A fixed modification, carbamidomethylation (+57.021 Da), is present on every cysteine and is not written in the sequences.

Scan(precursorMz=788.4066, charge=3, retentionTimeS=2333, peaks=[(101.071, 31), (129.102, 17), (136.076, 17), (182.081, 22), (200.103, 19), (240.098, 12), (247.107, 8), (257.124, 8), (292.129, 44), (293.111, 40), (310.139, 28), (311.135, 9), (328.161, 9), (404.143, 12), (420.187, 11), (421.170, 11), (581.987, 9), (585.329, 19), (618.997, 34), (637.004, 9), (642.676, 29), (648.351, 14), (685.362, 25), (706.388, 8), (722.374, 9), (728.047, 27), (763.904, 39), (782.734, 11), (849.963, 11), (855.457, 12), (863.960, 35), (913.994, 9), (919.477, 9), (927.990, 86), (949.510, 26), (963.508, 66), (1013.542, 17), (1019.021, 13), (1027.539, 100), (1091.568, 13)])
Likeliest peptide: KAKASQRRQDLEDSLQAQQY
Certainty: 90%
Close rivals: none
Modifications: none
Calculated monoisotopic mass: 2362.1989 Da
Intensity explained: 69%
Bond coverage: 8 of 19
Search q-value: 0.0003
Peaks accounted for: 101.071 immonium Q; 136.076 immonium Y; 182.081 y1; 200.103 int QA; 257.124 int QQ; 292.129 y2-H2O; 293.111 y2-NH3; 310.139 y2; 328.161 int QAQ; 420.187 y3-H2O; 421.170 y3-NH3; 585.329 b10++; 706.388 b12++; 763.904 b13++; 782.734 p-NH3+++; 863.960 b15++; 919.477 b16-NH3++; 927.990 b16++; 963.508 b17++; 1019.021 b18-NH3++; 1027.539 b18++; 1091.568 b19++

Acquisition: The sample derives from Homo sapiens. The sample: material: prefrontal cortex, sarkosyl-insoluble filament extract; clinical group: FTLD-TDP type C; extract: sarkosyl-insoluble, chymotrypsin digest; fraction: 3. For digestion, chymotrypsin was used. Spectra were recorded on Q Exactive Plus using HCD fragmentation.